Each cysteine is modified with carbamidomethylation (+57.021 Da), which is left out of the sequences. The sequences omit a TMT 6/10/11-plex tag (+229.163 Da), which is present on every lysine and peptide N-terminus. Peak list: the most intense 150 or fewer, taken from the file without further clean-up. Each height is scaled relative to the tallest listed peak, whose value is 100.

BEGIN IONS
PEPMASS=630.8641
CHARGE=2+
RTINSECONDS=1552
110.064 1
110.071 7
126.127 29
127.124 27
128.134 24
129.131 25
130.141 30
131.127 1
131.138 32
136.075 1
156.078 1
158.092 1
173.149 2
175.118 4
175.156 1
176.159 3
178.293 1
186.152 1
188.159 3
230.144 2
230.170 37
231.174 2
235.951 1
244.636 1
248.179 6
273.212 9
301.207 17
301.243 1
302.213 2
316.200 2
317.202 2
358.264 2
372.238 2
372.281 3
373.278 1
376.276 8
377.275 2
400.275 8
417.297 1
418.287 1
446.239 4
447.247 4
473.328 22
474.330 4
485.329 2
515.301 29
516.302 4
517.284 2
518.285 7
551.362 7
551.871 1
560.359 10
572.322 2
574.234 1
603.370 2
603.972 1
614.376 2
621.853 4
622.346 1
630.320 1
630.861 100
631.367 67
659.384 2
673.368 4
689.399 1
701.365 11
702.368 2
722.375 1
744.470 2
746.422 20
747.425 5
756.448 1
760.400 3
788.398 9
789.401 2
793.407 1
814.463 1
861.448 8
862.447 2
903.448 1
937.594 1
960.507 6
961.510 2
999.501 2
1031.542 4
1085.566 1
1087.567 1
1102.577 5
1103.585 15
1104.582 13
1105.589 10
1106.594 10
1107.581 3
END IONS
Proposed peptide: AVN(+0.98)GESPK (0.99)
Elemental formula: C49[13C]8H95N11[15N]2O18 | Precursor mass error: +0.7 ppm | Matched intensity: 77% | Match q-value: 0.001 | Neutral mass: 1259.714 Da
Ions assigned: 630.861 prec 2+ | 631.367 prec 2+ isotope | 230.170 whole tag | 131.138 tag reporter | 130.141 tag reporter | 515.301 b3 | 126.127 tag reporter | 127.124 tag reporter | 129.131 tag reporter | 128.134 tag reporter | 473.328 y2 | 746.422 y5 | 301.207 b1 | 701.365 b5 | 560.359 y3 | 788.398 b6 | 273.212 a1 | 376.276 y1 | 861.448 y6 | 400.275 b2 | 747.425 y5 isotope | 673.368 a5 | 516.302 b3 isotope | 474.330 y2 isotope | 621.853 prec-H2O 2+ | 372.281 a2 | 760.400 a6 | 231.174 whole tag isotope | 862.447 y6 isotope | 572.322 b4 | 789.401 b6 isotope | 702.368 b5 isotope | 358.264 y1-H2O | 302.213 b1 isotope | 689.399 y4 | 622.346 prec-NH3 2+

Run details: Species listed for the study: Homo sapiens and Mus musculus. Peptides were generated by digestion with trypsin. Fragmentation was done with HCD.